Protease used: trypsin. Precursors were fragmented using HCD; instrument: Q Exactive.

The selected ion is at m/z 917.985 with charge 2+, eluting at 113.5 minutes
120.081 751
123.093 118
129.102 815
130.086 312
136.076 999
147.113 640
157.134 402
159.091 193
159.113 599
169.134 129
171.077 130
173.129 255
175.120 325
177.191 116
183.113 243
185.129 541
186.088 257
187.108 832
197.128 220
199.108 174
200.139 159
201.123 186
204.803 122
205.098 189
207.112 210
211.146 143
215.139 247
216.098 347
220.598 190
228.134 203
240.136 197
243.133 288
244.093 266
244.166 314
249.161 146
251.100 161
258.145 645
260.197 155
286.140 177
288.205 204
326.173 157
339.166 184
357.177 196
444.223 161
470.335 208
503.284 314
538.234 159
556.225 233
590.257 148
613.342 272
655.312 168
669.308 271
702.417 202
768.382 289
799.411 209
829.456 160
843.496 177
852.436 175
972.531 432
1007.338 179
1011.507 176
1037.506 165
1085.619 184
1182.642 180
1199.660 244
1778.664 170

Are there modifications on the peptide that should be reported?
No.

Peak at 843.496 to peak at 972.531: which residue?
That is a gap of 129.035, so it matches glutamate (E) (residue mass 129.043).

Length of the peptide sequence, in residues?
Residue count: 16.

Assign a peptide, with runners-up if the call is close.
SVAYSQNIENILNEIK (prob. 99%)

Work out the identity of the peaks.
136.08 -> immonium Y, 187.11 -> b2, 129.10 -> y1-H2O, 258.15 -> b3, 147.11 -> y1, 159.11 -> a2, 972.53 -> y8, 503.28 -> y4, 130.09 -> y1-NH3, 1199.66 -> y10, 240.14 -> b3-H2O, 357.18 -> int(NIE), 1085.62 -> y9, 339.17 -> int(NIE-H2O), 1182.64 -> y10-NH3, 843.50 -> y7, 260.20 -> y2

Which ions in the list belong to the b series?
b2 and b3.

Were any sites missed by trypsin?
Zero.

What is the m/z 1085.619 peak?
The signal at m/z 1085.619 is annotated y9: the last 9 residues (IENILNEIK), charge 1+.

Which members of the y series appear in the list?
y1, y2, y4, y7, y8, y9 and y10.